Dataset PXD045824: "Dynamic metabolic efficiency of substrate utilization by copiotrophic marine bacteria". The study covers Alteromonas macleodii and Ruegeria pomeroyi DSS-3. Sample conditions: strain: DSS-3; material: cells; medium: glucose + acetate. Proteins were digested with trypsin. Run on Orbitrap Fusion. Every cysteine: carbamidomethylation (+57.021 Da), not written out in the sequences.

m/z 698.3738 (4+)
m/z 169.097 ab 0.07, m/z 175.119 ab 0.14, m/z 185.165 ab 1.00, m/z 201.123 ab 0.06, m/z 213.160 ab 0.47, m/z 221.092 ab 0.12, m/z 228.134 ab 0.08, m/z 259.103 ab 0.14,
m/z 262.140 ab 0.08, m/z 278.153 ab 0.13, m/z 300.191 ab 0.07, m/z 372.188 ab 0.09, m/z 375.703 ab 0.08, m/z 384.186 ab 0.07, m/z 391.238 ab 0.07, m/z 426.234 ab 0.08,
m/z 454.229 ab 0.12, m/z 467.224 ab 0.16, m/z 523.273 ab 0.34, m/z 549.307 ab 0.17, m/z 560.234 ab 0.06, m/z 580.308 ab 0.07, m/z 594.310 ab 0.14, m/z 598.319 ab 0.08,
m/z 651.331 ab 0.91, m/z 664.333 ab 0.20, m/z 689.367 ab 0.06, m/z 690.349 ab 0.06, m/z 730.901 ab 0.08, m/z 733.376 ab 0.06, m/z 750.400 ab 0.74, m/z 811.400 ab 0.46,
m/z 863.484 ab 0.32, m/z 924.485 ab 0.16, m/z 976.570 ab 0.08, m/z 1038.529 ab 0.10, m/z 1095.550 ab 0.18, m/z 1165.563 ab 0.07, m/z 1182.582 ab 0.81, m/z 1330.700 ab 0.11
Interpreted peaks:
y1 +R: 175.119
y4 +PNH: 523.273
y4^2: 262.140
y5 +A: 594.310
y6 +G: 651.331
y7 +V: 750.400
y7^2: 375.703
y8 +I: 863.484
y9 +L: 976.570
y15^2: 730.901
b2 +YG: 221.092
b6: 690.349
b12: 1330.700
y7-17: 733.376
b5-17: 560.234
internal VGA: 228.134
internal PASGA: 384.186
Putative peptide: YGIENLANLDKVPASGATLIVGAPNHR
Reliability: very likely, 90%
Elemental formula: C123H200N36O38
Backbone bonds with an ion: 10 of 26
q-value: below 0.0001
Taxon: Ruegeria pomeroyi
Precursor neutral mass: 2789.466 Da
Probably mixed in: VLSGNLFDSALMK/2 at m/z 697.87, with b2 213.160, y2 278.153, b3 300.191, y3 391.238, y5 549.307, y6 664.333, y7 811.400, y8 924.485, y9 1038.529, y10 1095.550, y11 1182.582